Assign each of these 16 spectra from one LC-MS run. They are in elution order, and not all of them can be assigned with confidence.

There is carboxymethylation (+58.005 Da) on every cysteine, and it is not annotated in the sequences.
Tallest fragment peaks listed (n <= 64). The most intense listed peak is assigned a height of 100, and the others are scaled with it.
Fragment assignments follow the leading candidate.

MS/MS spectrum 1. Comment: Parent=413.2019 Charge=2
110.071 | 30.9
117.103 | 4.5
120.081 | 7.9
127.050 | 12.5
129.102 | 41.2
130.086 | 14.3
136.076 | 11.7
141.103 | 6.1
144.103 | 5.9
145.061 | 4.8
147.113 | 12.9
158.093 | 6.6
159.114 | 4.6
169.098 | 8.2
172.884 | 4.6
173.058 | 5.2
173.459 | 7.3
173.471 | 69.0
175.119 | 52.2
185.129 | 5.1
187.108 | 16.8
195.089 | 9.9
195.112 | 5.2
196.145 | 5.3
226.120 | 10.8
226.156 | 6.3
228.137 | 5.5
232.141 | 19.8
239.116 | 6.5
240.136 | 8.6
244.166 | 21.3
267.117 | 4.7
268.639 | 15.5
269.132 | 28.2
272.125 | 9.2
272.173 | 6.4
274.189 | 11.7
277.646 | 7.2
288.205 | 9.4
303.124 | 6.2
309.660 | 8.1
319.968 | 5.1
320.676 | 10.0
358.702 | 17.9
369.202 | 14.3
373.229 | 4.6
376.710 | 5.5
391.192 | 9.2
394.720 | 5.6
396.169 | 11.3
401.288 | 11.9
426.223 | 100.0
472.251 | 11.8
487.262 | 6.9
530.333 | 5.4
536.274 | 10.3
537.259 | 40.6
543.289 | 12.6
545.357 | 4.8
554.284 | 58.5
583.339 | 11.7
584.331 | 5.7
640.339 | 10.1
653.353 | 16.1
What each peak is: 175.119 -> y1 +R | 232.141 -> y2 +G | 369.202 -> y3 +H | 426.223 -> y4 +G | 554.284 -> y5 +Q | 277.646 -> y5 2+ | 653.353 -> y6 +V | 173.058 -> b2 +GD | 272.125 -> b3 +V | 158.093 -> y1-NH3 | 537.259 -> y5-NH3 | 269.132 -> y5-NH3 2+ | 145.061 -> a2 | 195.089 -> int. GH | 228.137 -> int. VQ | 110.071 -> H immonium
Top candidate: GDVQGHGR
Match probability: 99%
Calculated monoisotopic mass: 824.3889 Da
Intensity explained: 44%
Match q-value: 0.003
Protein match: Cytospin-B (SPECC1, Q5M775)
Protein positions: 768-775
Residues whose order the peaks leave open: G1-D2

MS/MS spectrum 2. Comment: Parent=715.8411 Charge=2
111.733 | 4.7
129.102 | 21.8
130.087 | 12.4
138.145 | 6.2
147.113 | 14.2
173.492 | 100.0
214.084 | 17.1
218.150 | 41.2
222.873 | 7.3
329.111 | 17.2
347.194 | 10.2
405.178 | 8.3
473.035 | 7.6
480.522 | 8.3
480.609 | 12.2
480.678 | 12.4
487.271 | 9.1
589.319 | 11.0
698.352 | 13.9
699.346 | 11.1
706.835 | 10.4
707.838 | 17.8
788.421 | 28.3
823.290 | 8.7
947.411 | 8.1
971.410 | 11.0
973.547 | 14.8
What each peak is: 147.113 -> y1 +K | 218.150 -> y2 +A | 347.194 -> y3 +E | 589.319 -> y5 +EL | 788.421 -> y7 +AQ | 973.547 -> y9 +GK | 487.271 -> y9 2+ | 214.084 -> b2 +[+27.9949]-GQ | 329.111 -> b3 +D | 971.410 -> b9 | 129.102 -> y1-H2O | 130.087 -> y1-NH3 | 706.835 -> parent-H2O 2+
Top candidate: [+27.9949]-GQDEGKAQELEAK
Match probability: 90%
Calculated monoisotopic mass: 1429.6685 Da
Intensity explained: 49%
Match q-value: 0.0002
Protein match: Surfeit locus protein 6 (SURF6, O75683)
Protein positions: 255-267
Residues whose order the peaks leave open: G1-Q2, G5-K6, A7-Q8

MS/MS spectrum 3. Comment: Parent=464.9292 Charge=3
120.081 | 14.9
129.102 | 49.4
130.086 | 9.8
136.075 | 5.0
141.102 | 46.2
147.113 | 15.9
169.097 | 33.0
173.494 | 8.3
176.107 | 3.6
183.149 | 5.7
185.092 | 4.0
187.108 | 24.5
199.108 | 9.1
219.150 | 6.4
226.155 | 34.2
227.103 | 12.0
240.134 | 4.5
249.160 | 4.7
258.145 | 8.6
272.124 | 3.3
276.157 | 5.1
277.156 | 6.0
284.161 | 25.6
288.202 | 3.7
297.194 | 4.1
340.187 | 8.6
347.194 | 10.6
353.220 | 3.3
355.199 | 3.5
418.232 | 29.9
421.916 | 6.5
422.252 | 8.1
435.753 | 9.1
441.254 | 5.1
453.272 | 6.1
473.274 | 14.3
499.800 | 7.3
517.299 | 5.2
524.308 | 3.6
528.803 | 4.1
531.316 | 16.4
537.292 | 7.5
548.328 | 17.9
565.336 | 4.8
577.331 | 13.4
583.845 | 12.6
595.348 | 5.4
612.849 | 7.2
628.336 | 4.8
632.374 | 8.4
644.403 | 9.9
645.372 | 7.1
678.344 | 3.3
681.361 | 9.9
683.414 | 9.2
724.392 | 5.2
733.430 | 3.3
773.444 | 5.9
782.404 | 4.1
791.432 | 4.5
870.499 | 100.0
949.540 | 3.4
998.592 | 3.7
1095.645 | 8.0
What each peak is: none
Top candidate: no reliable match

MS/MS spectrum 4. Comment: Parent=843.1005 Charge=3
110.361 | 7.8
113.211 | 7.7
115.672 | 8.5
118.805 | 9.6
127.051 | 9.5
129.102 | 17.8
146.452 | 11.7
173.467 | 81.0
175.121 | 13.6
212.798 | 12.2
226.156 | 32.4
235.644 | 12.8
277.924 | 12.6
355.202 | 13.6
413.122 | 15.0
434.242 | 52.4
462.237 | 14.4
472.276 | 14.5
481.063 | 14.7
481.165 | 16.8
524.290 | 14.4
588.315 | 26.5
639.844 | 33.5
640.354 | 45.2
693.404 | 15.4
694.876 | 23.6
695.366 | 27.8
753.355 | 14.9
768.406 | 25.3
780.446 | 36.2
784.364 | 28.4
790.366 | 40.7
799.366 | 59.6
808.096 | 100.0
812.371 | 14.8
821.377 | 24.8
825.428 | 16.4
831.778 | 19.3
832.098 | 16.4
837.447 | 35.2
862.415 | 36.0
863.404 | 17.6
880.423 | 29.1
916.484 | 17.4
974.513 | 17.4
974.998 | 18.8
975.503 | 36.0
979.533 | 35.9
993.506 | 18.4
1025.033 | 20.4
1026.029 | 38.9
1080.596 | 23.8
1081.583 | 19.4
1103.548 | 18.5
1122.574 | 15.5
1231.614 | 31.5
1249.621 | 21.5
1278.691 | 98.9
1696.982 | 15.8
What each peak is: 175.121 -> y1 +R | 693.404 -> y6 | 780.446 -> y7 +S | 979.533 -> y10 +GAA | 1080.596 -> y11 +T | 1278.691 -> y13 +PT | 639.844 -> y13 2+ | 974.513 -> y19 2+ | 1025.033 -> y20 2+ +T | 880.423 -> b9 | 993.506 -> b10 +L | 1249.621 -> b12 +QQ | 694.876 -> y14-H2O 2+ | 695.366 -> y14-NH3 2+ | 462.237 -> b5-NH3 | 862.415 -> b9-H2O | 863.404 -> b9-NH3 | 975.503 -> b10-H2O | 1103.548 -> b11-H2O | 1231.614 -> b12-H2O | 837.447 -> parent-NH3 3+ | 355.202 -> int. GPVT
Top candidate: QPGPVTN[+0.9840]GQLQQPTTGAASGGYIKR
Match probability: 85%
Also possible: none of these (confidence 15%)
Calculated monoisotopic mass: 2526.2827 Da
Intensity explained: 40%
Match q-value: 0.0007
Protein match: Synaptosomal-associated protein 23 (SNAP23, O00161)
Protein positions: 118-142
Residues whose order the peaks leave open: Q1-V5, N7-Q9, P13-T14, G16-A18, G20-K24

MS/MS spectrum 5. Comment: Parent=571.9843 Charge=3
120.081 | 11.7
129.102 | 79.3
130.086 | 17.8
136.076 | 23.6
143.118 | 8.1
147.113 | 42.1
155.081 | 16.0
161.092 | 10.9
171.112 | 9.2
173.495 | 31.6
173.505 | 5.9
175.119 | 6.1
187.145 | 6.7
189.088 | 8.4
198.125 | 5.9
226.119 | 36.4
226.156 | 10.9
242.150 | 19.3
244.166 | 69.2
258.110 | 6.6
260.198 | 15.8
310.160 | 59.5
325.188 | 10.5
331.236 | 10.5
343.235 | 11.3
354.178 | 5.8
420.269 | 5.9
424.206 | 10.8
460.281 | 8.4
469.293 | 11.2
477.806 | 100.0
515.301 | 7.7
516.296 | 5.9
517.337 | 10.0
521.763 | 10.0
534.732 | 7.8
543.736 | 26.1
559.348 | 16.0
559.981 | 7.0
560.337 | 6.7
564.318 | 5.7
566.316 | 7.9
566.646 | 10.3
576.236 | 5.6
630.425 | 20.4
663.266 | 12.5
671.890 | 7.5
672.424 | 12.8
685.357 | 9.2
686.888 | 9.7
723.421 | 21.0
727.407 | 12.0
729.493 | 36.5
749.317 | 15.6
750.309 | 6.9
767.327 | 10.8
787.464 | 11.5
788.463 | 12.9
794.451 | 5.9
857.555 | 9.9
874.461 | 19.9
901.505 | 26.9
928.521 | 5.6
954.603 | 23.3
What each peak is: 147.113 -> y1 +K | 260.198 -> y2 +L | 331.236 -> y3 +A | 460.281 -> y4 +E | 559.348 -> y5 +V | 672.424 -> y6 +L | 787.464 -> y7 +D | 901.505 -> y8 +N | 515.301 -> y9 2+ +K | 671.890 -> y12 2+ +EAL | 685.357 -> b6 | 521.763 -> b9 2+ +KND | 129.102 -> y1-H2O | 130.086 -> y1-NH3 | 727.407 -> y13-NH3 2+ | 226.119 -> b2-H2O | 354.178 -> b3-H2O | 566.316 -> parent-NH3 3+ | 566.646 -> parent-NH3 3+ iso1
Top candidate: [+27.9949]-SKQEALKNDLVEALK
Match probability: 80%
Also possible: none of these (confidence 20%)

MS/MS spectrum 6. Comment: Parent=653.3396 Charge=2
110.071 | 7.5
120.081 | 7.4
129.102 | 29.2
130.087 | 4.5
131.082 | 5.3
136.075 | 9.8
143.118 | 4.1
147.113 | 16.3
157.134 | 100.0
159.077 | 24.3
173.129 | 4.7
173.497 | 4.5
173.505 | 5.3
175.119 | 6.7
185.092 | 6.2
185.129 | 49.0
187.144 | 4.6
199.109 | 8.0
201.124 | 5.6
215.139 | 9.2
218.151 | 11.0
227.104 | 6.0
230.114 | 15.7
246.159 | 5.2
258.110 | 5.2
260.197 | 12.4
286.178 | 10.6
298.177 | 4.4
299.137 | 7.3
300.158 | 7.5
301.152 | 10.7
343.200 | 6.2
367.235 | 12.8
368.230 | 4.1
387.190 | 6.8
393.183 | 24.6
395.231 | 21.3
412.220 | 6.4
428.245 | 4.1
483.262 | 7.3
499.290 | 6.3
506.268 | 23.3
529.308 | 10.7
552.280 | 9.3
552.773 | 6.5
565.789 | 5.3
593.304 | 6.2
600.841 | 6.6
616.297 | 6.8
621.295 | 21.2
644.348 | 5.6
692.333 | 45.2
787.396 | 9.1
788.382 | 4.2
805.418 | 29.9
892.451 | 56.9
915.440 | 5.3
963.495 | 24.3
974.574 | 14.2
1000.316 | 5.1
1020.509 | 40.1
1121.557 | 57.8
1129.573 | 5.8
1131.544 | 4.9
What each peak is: none
Top candidate: no confident match

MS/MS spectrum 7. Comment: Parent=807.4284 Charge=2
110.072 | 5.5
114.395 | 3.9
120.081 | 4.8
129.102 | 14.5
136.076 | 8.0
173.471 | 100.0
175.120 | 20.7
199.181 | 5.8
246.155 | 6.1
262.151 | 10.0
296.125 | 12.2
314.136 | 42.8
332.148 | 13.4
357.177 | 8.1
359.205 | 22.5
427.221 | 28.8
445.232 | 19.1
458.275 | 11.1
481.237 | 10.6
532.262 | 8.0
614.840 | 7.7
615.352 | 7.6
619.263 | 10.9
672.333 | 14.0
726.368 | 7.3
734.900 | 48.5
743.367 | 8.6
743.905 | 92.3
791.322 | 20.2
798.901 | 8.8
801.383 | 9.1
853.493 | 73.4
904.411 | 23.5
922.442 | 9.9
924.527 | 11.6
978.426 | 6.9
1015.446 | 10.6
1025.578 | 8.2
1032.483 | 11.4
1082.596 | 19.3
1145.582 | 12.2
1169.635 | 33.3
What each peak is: 175.120 -> y1 +R | 262.151 -> y2 +S | 359.205 -> y3 +P | 458.275 -> y4 +V | 853.493 -> y9 | 924.527 -> y10 +A | 1025.578 -> y11 +T | 1082.596 -> y12 +G | 1169.635 -> y13 +S | 332.148 -> b3 +[+27.9949]-TTT | 445.232 -> b4 +L | 532.262 -> b5 +S | 314.136 -> b3-H2O | 427.221 -> b4-H2O | 743.367 -> b8-H2O
Top candidate: [+27.9949]-TTTLSGTAPAAGVVPSR
Match probability: 80%
Also possible: none of these (confidence 20%)

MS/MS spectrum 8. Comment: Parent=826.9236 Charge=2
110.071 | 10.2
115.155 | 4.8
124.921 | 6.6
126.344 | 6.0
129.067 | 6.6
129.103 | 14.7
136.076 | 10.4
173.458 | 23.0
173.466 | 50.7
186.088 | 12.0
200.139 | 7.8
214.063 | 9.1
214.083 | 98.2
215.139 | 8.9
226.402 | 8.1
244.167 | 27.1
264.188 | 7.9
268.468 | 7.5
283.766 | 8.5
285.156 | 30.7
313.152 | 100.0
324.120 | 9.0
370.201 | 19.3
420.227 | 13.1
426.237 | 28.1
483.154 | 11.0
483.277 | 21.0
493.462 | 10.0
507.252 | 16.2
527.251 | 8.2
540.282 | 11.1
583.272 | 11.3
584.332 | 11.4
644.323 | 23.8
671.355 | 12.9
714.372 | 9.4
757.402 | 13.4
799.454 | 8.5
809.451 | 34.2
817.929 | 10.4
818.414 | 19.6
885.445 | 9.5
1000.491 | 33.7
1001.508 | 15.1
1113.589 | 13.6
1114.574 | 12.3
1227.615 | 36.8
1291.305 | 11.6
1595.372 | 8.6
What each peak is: 420.227 -> y3 +SWK | 507.252 -> y4 +S | 644.323 -> y5 +H | 757.402 -> y6 +L | 1000.491 -> y8 +DQ | 1113.589 -> y9 +L | 1227.615 -> y10 +N | 214.083 -> b2 +[+27.9949]-GQ | 313.152 -> b3 +V | 426.237 -> b4 +I | 540.282 -> b5 +N | 129.103 -> y1-H2O | 186.088 -> a2 | 285.156 -> a3 | 817.929 -> parent-H2O 2+ | 818.414 -> parent-NH3 2+ | 110.071 -> H immonium
Top candidate: [+27.9949]-GQVINLDQLHSSWK
Match probability: 90%
Calculated monoisotopic mass: 1651.8318 Da
Intensity explained: 54%
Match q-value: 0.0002
Protein match: Protein FAM91A1 (FAM91A1, Q658Y4)
Protein positions: 299-312
Residues whose order the peaks leave open: G1-Q2, D7-Q8, S12-K14

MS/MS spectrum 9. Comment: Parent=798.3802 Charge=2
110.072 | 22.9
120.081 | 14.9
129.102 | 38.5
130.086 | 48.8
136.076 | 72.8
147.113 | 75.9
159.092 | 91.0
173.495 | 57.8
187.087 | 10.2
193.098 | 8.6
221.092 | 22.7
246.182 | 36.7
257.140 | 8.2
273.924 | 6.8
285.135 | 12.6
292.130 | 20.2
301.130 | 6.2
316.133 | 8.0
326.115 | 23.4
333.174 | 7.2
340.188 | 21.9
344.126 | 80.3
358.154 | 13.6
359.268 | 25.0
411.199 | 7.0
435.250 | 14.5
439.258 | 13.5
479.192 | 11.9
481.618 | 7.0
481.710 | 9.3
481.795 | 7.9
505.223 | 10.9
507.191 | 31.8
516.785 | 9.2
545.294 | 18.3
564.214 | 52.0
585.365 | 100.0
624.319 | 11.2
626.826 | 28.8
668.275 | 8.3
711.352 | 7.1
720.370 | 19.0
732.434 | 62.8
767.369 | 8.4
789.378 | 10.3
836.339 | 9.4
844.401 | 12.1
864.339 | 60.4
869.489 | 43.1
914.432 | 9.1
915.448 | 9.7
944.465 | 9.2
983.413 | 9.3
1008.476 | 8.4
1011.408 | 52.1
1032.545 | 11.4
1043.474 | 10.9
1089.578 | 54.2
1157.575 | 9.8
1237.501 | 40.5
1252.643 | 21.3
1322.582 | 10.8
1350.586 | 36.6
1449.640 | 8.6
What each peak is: 147.113 -> y1 +K | 246.182 -> y2 +V | 359.268 -> y3 +L | 585.365 -> y5 +PE | 732.434 -> y6 +F | 869.489 -> y7 +H | 435.250 -> y7 2+ | 516.785 -> y8 2+ +Y | 1089.578 -> y9 +G | 545.294 -> y9 2+ | 1252.643 -> y10 +Y | 626.826 -> y10 2+ | 344.126 -> b2 +[+27.9949]-EW | 507.191 -> b3 +Y | 564.214 -> b4 +G | 864.339 -> b6 +YH | 1011.408 -> b7 +F | 1237.501 -> b9 +PE | 1350.586 -> b10 +L | 129.102 -> y1-H2O | 130.086 -> y1-NH3 | 711.352 -> y11-NH3 2+ | 326.115 -> b2-H2O | 316.133 -> a2 | 479.192 -> a3 | 836.339 -> a6 | 983.413 -> a7 | 789.378 -> parent-H2O 2+ | 193.098 -> int. YG-CO | 221.092 -> int. YG | 257.140 -> int. HF-CO | 285.135 -> int. HF | 301.130 -> int. YH | 340.188 -> int. PEL | 358.154 -> int. GYH | 439.258 -> int. PELV | 505.223 -> int. GYHF | 110.072 -> H immonium | 120.081 -> F immonium | 136.076 -> Y immonium | 159.092 -> W immonium
Top candidate: [+27.9949]-EWYGYHFPELVK
Match probability: 90%
Calculated monoisotopic mass: 1594.7456 Da
Intensity explained: 83%
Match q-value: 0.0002
Protein match: Nucleolar protein 56 (NOP56, O00567)
Protein positions: 191-202
Residues whose order the peaks leave open: E1-W2, P8-E9

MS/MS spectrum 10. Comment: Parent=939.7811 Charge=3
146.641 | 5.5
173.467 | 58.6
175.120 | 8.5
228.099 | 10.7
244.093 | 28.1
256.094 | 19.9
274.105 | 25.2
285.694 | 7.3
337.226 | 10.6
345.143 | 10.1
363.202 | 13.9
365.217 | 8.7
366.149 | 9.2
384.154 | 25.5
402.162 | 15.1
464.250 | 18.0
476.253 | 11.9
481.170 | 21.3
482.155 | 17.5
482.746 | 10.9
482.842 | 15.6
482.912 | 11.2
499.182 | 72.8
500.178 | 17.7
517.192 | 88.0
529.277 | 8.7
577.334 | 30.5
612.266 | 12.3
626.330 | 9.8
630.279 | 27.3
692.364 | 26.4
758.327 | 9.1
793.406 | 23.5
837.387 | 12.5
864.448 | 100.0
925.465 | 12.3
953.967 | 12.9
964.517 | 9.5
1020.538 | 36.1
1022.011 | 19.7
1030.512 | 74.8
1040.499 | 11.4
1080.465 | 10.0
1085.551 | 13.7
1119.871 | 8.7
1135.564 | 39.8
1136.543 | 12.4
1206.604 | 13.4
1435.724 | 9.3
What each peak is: 175.120 -> y1 +R | 363.202 -> y3 +ST | 464.250 -> y4 +T | 577.334 -> y5 +I | 692.364 -> y6 +D | 793.406 -> y7 +T | 864.448 -> y8 +A | 1020.538 -> y10 +GV | 1135.564 -> y11 +D | 1206.604 -> y12 +A | 1030.512 -> y20 2+ | 274.105 -> b3 +[+27.9949]-SGT | 402.162 -> b4 +Q | 517.192 -> b5 +D | 630.279 -> b6 +I | 256.094 -> b3-H2O | 384.154 -> b4-H2O | 499.182 -> b5-H2O | 612.266 -> b6-H2O | 837.387 -> b8-H2O | 244.093 -> int. QD | 345.143 -> int. TQD | 626.330 -> int. PGPLFN
Top candidate: [+27.9949]-SGTQDIQPGPLFNNNADGVATDITSTR
Match probability: 90%
Calculated monoisotopic mass: 2816.3213 Da
Intensity explained: 67%
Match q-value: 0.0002
Protein match: Zinc finger CCCH-type antiviral protein 1 (ZC3HAV1, Q7Z2W4)
Protein positions: 417-443
Residues whose order the peaks leave open: S1-T3, P8-N15, G18-V19, S25-T26

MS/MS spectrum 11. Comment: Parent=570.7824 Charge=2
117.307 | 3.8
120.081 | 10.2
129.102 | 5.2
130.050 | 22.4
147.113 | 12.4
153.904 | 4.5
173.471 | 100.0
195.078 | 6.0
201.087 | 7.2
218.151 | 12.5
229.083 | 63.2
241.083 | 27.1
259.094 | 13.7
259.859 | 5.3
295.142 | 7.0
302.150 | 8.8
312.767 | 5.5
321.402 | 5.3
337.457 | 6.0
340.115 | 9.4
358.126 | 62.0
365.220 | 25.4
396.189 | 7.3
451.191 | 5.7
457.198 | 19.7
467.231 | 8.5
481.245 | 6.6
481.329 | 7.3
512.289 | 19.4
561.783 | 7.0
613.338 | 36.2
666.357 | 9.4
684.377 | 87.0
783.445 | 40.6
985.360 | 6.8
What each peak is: 147.113 -> y1 +K | 218.151 -> y2 +A | 365.220 -> y3 +F | 512.289 -> y4 +F | 613.338 -> y5 +T | 684.377 -> y6 +A | 783.445 -> y7 +V | 229.083 -> b2 +[+27.9949]-AE | 358.126 -> b3 +E | 457.198 -> b4 +V | 129.102 -> y1-H2O | 340.115 -> b3-H2O | 201.087 -> a2 | 561.783 -> parent-H2O 2+ | 241.083 -> int. EE-H2O | 259.094 -> int. EE | 467.231 -> int. ATFF | 120.081 -> F immonium
Top candidate: [+27.9949]-AEEVATFFAK
Match probability: 90%
Calculated monoisotopic mass: 1139.5499 Da
Intensity explained: 68%
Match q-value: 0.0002
Protein match: DNA topoisomerase 1 (TOP1, P11387)
Protein positions: 253-262
Residues whose order the peaks leave open: A1-E2

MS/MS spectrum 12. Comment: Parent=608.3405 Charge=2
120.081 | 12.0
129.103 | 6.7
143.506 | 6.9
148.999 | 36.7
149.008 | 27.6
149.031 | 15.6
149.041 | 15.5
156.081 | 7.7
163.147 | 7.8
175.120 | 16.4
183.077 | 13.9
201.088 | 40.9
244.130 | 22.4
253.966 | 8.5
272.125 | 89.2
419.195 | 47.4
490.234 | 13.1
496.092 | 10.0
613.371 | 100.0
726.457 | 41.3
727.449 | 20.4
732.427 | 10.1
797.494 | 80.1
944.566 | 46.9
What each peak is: 175.120 -> y1 +R | 613.371 -> y5 | 726.457 -> y6 +L | 797.494 -> y7 +A | 944.566 -> y8 +F | 201.088 -> b2 +[+27.9949]-TA | 272.125 -> b3 +A | 419.195 -> b4 +F | 490.234 -> b5 +A | 183.077 -> b2-H2O | 244.130 -> a3 | 120.081 -> F immonium
Top candidate: [+27.9949]-TAAFALPVLER
Match probability: 90%
Calculated monoisotopic mass: 1214.6659 Da
Intensity explained: 75%
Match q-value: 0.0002
Protein match: Probable ATP-dependent RNA helicase DDX27 (DDX27, Q96GQ7)
Protein positions: 238-248
Residues whose order the peaks leave open: T1-A2, P7-E10

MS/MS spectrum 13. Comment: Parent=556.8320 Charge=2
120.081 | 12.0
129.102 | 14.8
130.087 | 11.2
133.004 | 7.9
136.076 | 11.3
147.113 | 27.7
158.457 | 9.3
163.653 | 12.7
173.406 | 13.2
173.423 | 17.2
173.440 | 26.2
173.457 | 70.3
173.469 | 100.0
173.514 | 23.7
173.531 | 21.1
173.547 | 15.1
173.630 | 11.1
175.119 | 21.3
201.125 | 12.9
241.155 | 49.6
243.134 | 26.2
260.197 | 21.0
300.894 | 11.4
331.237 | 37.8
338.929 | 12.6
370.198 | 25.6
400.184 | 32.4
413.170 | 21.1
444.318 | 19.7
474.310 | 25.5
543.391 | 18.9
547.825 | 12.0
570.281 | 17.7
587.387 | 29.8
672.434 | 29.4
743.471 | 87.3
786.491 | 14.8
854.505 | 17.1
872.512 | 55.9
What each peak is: 147.113 -> y1 +K | 260.197 -> y2 +L | 331.237 -> y3 +A | 444.318 -> y4 +L | 543.391 -> y5 +V | 672.434 -> y6 +E | 743.471 -> y7 +A | 872.512 -> y8 +E | 241.155 -> b2 +[+27.9949]-VL | 370.198 -> b3 +E | 570.281 -> b5 +AE | 129.102 -> y1-H2O | 130.087 -> y1-NH3 | 854.505 -> y8-H2O | 547.825 -> parent-H2O 2+ | 243.134 -> int. LE
Top candidate: [+27.9949]-VLEAEVLALK
Match probability: 85%
Also possible: none of these (confidence 15%)
Calculated monoisotopic mass: 1111.6489 Da
Intensity explained: 47%
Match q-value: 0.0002
Protein match: Merlin (NF2, P35240)
Protein positions: 430-439
Residues whose order the peaks leave open: V1-L2

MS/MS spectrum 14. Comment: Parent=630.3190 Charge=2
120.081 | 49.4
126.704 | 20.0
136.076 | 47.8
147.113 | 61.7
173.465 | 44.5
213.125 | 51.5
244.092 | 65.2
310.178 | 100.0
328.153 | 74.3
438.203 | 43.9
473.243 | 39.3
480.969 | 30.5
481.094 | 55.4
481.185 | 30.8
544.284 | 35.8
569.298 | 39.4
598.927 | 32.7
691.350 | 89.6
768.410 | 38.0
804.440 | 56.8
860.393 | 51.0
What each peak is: 147.113 -> y1 +K | 310.178 -> y2 +Y | 473.243 -> y3 +Y | 544.284 -> y4 +A | 691.350 -> y5 +F | 804.440 -> y6 +I | 213.125 -> b2 +[+27.9949]-LA | 328.153 -> b3 +D | 569.298 -> b5 +QI | 438.203 -> b4-H2O | 120.081 -> F immonium | 136.076 -> Y immonium
Top candidate: [+27.9949]-LADQIFAYYK
Match probability: 90%
Calculated monoisotopic mass: 1258.6234 Da
Intensity explained: 65%
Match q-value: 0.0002
Residues whose order the peaks leave open: L1-A2

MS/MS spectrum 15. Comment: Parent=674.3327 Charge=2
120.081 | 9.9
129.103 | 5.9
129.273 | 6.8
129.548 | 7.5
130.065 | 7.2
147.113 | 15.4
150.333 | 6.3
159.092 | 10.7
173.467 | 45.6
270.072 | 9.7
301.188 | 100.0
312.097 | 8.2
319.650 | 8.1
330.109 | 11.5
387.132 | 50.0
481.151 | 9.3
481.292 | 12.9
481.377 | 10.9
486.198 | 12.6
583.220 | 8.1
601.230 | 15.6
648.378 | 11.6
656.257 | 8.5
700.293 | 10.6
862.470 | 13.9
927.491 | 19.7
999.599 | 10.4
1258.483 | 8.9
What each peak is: 147.113 -> y1 +K | 301.188 -> y3 +PG | 648.378 -> y6 +FTV | 862.470 -> y8 +DV | 330.109 -> b2 +[+27.9949]-DW | 387.132 -> b3 +G | 486.198 -> b4 +V | 601.230 -> b5 +D | 700.293 -> b6 +V | 129.103 -> y1-H2O | 312.097 -> b2-H2O | 583.220 -> b5-H2O | 120.081 -> F immonium | 159.092 -> W immonium
Top candidate: [+27.9949]-DWGVDVFTVPGK
Match probability: 90%
Calculated monoisotopic mass: 1346.6507 Da
Intensity explained: 62%
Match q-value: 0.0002
Protein match: Bifunctional ligase/repressor BirA (birA, P06709)
Protein positions: 45-56
Residues whose order the peaks leave open: D1-W2, F7-V9, P10-G11

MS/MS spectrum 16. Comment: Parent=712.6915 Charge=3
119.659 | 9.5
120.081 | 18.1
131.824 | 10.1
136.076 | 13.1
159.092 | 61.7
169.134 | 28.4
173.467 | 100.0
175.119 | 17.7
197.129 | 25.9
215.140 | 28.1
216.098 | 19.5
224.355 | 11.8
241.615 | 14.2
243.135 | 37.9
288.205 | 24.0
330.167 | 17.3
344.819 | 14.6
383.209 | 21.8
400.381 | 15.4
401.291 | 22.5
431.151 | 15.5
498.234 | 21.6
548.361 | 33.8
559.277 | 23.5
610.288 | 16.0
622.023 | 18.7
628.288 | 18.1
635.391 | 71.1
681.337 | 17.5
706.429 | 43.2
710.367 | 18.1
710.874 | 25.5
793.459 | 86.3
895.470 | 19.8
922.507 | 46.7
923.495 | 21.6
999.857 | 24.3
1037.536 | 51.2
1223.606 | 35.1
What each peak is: 175.119 -> y1 +R | 288.205 -> y2 +I | 401.291 -> y3 +L | 548.361 -> y4 +F | 635.391 -> y5 +S | 706.429 -> y6 +A | 793.459 -> y7 +S | 922.507 -> y8 +E | 1037.536 -> y9 +D | 1223.606 -> y10 +W | 710.367 -> y12 2+ +PV | 243.135 -> b2 +[+27.9949]-TI | 330.167 -> b3 +S | 559.277 -> b5 +QT | 628.288 -> b6-H2O | 895.470 -> b9-H2O | 215.140 -> a2 | 169.134 -> int. PV-CO | 197.129 -> int. PV | 216.098 -> int. SQ | 383.209 -> int. PVW | 498.234 -> int. PVWD | 120.081 -> F immonium | 159.092 -> W immonium | 710.874 -> y12 2+ iso1
Top candidate: [+27.9949]-TISQTSAPVWDESASFLIR
Match probability: 50%
Also possible: TIS[+27.9949]QTSAPVWDESASFLIR (confidence 25%); T[+27.9949]ISQTSAPVWDESASFLIR (confidence 10%); none of these (confidence 15%)
Protein match: Extended synaptotagmin-1 (ESYT1, Q9BSJ8)
Protein positions: 836-854

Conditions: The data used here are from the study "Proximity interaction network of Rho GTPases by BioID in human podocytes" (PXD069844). The sample was sourced from Homo sapiens. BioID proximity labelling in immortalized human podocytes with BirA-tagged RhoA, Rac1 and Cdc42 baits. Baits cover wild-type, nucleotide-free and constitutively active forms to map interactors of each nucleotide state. Doxycycline-induced BirA-Rho GTPase, 50 uM biotin 16 h, RIPA lysis, streptavidin pulldown, gel stacking band, trypsin digestion, nanoLC 3 h gradient, Orbitrap Fusion HCD, Mascot search. Recorded for this sample: material: immortalized podocytes, streptavidin pulldown; treatment: BioID bait Cdc42; genotype: wild type. Proteins were proteolysed with trypsin. Data acquired on Orbitrap Fusion.